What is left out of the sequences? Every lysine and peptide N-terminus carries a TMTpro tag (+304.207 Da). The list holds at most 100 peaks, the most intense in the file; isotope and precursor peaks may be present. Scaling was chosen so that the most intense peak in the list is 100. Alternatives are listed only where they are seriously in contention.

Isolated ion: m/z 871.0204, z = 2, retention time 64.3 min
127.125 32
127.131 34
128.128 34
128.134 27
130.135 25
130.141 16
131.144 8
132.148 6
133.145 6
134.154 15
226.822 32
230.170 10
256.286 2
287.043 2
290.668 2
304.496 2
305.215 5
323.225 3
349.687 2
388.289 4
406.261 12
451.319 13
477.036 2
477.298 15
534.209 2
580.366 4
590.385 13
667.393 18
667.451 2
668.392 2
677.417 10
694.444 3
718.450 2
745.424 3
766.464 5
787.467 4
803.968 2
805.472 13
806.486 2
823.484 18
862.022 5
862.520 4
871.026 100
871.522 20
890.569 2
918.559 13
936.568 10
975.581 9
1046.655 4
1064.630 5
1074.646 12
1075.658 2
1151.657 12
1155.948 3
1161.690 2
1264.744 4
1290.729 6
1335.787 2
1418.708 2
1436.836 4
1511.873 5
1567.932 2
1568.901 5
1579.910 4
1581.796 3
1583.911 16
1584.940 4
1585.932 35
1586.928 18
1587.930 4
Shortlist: {"TALSQLGVSEK": 0.99}
Calculated monoisotopic mass: 1740.0278 Da
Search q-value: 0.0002
Protein's organism: Bdellovibrio bacteriovorus
Neutral mass: 1740.026 Da
What each peak is: reporter 127.125; reporter 127.131; reporter 128.128; reporter 128.134; reporter 130.135; reporter 130.141; reporter 131.144; reporter 132.148; reporter 133.145; reporter 134.154; whole tag 305.215; b1 406.261; y1 451.319; b2 477.298; y2 580.366; b3 590.385; y3 667.393; y3 13C 668.392; b4 677.417; y4 766.464; b5-H2O 787.467; b5 805.472; y5 823.484; precursor-H2O(2+) 862.022; precursor-H2O(2+) 13C 862.520; precursor(2+) 871.026; precursor(2+) 13C 871.522; a6 890.569; b6 918.559; y6 936.568; b7 975.581; a8 1046.655; y7 1064.630; b8 1074.646; b8 13C 1075.658; y8 1151.657; b9 1161.690; y9 1264.744; b10 1290.729; y10 1335.787

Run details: The sample analysed here came from Bdellovibrio bacteriovorus HD100. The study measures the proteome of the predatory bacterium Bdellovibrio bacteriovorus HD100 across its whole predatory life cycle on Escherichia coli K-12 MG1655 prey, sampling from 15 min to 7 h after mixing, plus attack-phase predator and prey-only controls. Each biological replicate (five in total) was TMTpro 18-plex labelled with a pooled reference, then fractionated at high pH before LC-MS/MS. Sample conditions: strain: HD100 and K-12 MG1655; material: cell pellet; genotype: wild type; medium: Ca/HEPES buffer. The proteins had been digested by trypsin. Instrument = Orbitrap Fusion Lumos.